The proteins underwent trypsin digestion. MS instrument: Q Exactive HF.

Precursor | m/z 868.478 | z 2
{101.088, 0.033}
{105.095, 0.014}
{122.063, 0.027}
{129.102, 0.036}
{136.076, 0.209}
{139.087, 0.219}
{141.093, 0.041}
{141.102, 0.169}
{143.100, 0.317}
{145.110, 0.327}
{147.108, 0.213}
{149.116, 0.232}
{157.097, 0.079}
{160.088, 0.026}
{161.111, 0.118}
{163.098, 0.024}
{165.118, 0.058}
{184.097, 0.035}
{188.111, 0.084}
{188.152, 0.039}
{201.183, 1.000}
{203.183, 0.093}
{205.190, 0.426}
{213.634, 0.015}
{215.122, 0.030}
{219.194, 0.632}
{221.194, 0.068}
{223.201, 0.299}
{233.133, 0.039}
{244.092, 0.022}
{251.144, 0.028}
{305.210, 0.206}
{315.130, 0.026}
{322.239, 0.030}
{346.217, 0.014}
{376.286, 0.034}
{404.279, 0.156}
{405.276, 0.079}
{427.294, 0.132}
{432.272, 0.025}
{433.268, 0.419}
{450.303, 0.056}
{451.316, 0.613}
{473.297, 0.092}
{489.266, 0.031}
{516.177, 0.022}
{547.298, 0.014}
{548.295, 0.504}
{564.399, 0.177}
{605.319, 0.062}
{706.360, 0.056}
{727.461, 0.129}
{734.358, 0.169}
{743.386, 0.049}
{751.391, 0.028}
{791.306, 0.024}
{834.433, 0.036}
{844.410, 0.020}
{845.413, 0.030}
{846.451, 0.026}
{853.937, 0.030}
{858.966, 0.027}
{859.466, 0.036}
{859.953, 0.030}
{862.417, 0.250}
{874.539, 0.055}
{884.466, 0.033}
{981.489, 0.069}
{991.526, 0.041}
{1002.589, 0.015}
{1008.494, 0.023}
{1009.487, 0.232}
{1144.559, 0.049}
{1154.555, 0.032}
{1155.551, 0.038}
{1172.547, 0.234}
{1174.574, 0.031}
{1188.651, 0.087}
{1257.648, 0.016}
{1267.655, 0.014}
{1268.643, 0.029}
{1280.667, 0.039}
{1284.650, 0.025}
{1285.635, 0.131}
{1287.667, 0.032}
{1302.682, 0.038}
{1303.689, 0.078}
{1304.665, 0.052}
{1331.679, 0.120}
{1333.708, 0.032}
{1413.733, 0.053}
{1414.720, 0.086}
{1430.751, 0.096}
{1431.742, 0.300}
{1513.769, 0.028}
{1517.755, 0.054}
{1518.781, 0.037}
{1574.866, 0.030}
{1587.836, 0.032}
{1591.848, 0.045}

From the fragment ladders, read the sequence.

Precursor (2+) at m/z 868.478: neutral mass 1734.941 Da.

The y series goes from the C-terminus, and its starting value is water plus a proton (19.018):
y1 451.316: +432.298 = K(+304.21)
y2 564.399: +113.083 = L/I
y3 727.461: +163.062 = Y
y4 874.539: +147.078 = F
y5 1002.589: +128.050 = Q
y ion 1188.651: +186.062 = a gap that fits W, or A + D, or E + G (order open)
y ion 1303.689: +115.038 = D
From the last y ion up to MH+: 432.26 = Q with the terminal +304.21

b ions: N-terminus first, starting mass one proton (1.007):
b1 433.268: +432.261 = Q with the terminal +304.21
b2 548.295: +115.027 = D
b3 605.319: +57.024 = G
b4 734.358: +129.039 = E
b5 862.417: +128.059 = Q
b6 1009.487: +147.070 = F
b7 1172.547: +163.060 = Y
b8 1285.635: +113.088 = L/I
From the final b ion to the whole peptide (MH+ minus water): 432.30 = K(+304.21)

The matched sequence, (itraq8)-QDGEQFYIK(itraq8), has a theoretical mass of 1734.940 Da. Caveat: nothing in these steps tells L from I.

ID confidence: 0.99
Annotated peaks: y1 = 451.316; y2 = 564.399; y3 = 727.461; y4 = 874.539; y5 = 1002.589; y7 = 1188.651; y8 = 1303.689; b1 = 433.268; b2 = 548.295; b3 = 605.319; b4 = 734.358; b5 = 862.417; b6 = 1009.487; b7 = 1172.547; b8 = 1285.635; b5-H2O = 844.410; a1 = 405.276; a4 = 706.360; a6 = 981.489; a7 = 1144.559; parent-H2O 2+ = 859.466; parent-NH3 2+ = 859.953; internal GEQ = 315.130; imm. Y = 136.076; tag ion = 305.210